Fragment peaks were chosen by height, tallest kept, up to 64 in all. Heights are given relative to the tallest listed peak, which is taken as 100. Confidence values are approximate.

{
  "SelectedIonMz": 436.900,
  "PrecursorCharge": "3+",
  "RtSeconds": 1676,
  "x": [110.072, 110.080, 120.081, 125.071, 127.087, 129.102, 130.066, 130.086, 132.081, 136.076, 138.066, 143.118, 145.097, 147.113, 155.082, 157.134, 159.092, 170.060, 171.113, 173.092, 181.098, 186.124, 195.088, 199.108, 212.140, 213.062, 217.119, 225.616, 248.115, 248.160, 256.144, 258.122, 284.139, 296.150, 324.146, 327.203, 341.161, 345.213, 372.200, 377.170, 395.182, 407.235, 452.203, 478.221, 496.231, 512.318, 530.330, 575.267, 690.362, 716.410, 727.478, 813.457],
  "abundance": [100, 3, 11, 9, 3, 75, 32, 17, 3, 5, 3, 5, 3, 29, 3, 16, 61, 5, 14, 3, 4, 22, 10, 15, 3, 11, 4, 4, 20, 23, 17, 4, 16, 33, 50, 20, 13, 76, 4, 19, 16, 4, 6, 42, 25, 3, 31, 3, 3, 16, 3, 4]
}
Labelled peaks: immonium H (110.072), y3 (345.213), y1-H2O (129.102), immonium W (159.092), b2 (324.146), b4-H2O (478.221), a2 (296.150), y5 (530.330), y1 (147.113), b4 (496.231), y2 (248.160), int. GK (186.124), y3-H2O (327.203), b3-H2O (377.170), int. PW-CO (256.144), y1-NH3 (130.086), y6 (716.410), b3 (395.182), int. PW (284.139), int. TP (199.108), int. TP-CO (171.113), int. PWG (341.161), int. WA (258.122), y7 (813.457), y7 2+ (407.235), int. WGK (372.200), int. TP-H2O (181.098), y5-H2O (512.318), b5-H2O (575.267), int. AT-H2O (155.082), int. AT (173.092), int. AT-CO (145.097)
Putative peptide: HWATPWGKPTK
Estimated probability: 0.99
Other candidates: none in contention
Modifications: none | Theoretical neutral mass: 1307.6775 Da | Intensity explained: 83% | Cleavages seen: 8 of 10 | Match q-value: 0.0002 | Observed mass: 1307.678 Da | Stretches of unproven order: H1-W2, G7-K8

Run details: Derived from Hyphomicrobium sp. MC8b. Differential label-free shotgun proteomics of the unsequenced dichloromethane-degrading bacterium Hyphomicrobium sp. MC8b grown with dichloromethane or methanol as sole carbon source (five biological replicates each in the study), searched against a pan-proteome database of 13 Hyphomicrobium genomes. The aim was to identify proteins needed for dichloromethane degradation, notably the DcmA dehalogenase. Experimental condition: strain: MC8b; material: cells; medium: mineral minimal medium; time: exponential phase; genome: PRJEB40967. The peptides result from digestion with trypsin. For these measurements the instrument was Q Exactive HF.